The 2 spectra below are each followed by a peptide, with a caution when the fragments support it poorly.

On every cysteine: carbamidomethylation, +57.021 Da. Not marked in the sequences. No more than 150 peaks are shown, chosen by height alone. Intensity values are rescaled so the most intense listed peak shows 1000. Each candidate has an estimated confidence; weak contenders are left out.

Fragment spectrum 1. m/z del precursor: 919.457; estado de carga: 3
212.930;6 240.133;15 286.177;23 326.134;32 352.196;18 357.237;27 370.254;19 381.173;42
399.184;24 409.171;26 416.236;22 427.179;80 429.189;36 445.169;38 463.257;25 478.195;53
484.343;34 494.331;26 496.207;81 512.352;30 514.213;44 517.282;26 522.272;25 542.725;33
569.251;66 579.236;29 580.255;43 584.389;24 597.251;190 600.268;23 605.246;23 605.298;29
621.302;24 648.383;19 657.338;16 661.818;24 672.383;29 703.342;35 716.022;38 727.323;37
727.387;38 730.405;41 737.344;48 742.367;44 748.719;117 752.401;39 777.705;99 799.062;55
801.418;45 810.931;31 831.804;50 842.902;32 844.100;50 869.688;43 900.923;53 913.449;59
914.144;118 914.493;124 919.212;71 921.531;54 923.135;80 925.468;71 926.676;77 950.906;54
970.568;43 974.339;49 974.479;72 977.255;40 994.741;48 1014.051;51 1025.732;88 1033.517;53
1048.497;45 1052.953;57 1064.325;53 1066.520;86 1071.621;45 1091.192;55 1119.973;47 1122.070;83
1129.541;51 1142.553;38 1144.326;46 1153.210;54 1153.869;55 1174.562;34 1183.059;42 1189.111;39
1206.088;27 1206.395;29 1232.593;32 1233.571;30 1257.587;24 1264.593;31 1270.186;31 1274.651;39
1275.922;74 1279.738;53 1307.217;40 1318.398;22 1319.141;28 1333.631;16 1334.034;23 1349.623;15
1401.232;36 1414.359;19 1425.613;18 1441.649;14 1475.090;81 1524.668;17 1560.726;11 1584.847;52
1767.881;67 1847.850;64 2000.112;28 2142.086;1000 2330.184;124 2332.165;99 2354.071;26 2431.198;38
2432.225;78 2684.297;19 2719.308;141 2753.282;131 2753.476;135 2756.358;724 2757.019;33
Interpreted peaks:
2142.086	y17
2756.358	parent
597.251	b6-18
2330.184	y19
1122.070	y18(2+)
496.207	b5-18
427.179	b4
913.449	parent-18(3+)
900.923	b15(2+)
844.100	y21(3+)
514.213	b5
1183.059	b20-17(2+)
2431.198	y20
326.134	b3
409.171	b4-18
399.184	a4
Likeliest peptide: [-17.0265]-QDVTSTPCWIEIHLHGPLQWLDK
How sure: 60%
Alternatives: something unlisted [40%]

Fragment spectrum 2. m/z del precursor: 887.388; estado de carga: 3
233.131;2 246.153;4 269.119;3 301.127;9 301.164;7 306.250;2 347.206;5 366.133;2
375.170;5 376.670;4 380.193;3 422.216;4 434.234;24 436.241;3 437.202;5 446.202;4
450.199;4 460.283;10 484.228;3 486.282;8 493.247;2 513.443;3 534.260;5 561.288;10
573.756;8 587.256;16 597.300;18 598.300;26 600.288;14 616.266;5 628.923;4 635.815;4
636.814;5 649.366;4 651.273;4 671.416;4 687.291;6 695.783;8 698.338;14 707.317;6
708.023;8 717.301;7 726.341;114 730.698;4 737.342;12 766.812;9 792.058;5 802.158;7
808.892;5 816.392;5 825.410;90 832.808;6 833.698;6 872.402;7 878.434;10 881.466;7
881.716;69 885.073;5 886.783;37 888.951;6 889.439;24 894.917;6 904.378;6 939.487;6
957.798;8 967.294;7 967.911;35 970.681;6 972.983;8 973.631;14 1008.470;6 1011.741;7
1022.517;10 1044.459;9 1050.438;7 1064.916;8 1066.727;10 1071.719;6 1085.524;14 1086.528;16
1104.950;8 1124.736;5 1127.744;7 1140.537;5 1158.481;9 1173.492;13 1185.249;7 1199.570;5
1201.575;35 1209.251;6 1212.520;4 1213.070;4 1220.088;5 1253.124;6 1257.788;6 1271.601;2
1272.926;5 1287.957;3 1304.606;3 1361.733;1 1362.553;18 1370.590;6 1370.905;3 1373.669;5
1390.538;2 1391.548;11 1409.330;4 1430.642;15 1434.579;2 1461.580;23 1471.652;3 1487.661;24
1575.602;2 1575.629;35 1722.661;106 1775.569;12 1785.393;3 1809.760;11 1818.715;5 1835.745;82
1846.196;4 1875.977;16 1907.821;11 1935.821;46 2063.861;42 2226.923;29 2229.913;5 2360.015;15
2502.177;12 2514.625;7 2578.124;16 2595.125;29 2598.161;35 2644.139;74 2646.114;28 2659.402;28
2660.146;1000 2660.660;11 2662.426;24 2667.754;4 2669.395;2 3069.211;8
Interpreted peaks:
2660.146	parent
726.341	y6
1722.661	b15
825.410	y7
1835.745	b16
881.716	parent-17(3+)
2063.861	b18
967.911	b17(2+)
1575.629	b14
2226.923	b19
1487.661	y13
434.234	y4
1461.580	b13
1362.553	a12
597.300	y5
587.256	b10(2+)
1086.528	y9 M+1
2360.015	y21
1430.642	y12
698.338	b5
600.288	y10(2+)
1085.524	y9
1173.492	b10
561.288	b4
1044.459	b9
301.127	b2
695.783	b12(2+)
1104.950	b19-18(2+)
1050.438	y19(2+)
872.402	b7
707.317	y12-17(2+)
1818.715	b16-17
375.170	int NM[+15.9949]L
534.260	y9-18(2+)
347.206	y3
1199.570	y10
635.815	y11(2+)
1212.520	b11-18
246.153	y2
1390.538	b12
Likeliest peptide: YHFLHSSDGEGCANM[+15.9949]LVEYSTAR
How sure: 99%

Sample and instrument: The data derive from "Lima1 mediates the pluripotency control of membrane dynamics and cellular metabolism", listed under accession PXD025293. Origin (species): Mus musculus. Digestion was done with trypsin. Mass spectrometer: timsTOF Pro. Processing: isotope clusters collapsed and converted to charge 1; other peaks left as measured.